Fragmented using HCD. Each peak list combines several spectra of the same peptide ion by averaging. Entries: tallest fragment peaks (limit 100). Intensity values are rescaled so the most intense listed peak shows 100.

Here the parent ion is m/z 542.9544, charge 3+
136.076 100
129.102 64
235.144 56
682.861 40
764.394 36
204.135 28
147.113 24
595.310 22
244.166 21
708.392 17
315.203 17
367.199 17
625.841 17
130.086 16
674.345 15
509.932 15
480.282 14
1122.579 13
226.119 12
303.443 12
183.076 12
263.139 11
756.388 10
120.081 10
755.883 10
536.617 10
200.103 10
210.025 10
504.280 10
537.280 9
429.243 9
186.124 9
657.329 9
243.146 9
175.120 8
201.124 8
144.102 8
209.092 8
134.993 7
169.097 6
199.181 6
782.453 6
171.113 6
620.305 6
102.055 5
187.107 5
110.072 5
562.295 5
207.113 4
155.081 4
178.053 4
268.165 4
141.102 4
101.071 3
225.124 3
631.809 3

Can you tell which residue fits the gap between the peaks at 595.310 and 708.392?
The residue mass of leucine or isoleucine (L/I) is 113.084, which matches the gap of 113.082.

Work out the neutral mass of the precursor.
1625.841 Da; that is (m/z − 1.00728) times 3.

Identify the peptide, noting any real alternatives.
VYNKDGNKLDLYGK - confident

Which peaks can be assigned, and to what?
y1-H2O 129.102 | y1-NH3 130.086 | imm Y 136.076 | y1 147.113 | y2-H2O 186.124 | y2-NH3 187.107 | y2 204.135 | a2 235.144 | internal-NK 243.146 | b2 263.139 | y3 367.199 | y4 480.282 | y9 2+ 504.280 | y13 3+ 509.932 | parent-NH3 3+ 537.280 | y5 595.310 | b5 620.305 | y11 2+ 625.841 | y12-NH3 2+ 674.345 | y12 2+ 682.861 | y6 708.392 | y13-NH3 2+ 755.883 | y13-NH3 2+ iso1 756.388 | y13 2+ 764.394 | y10 1122.579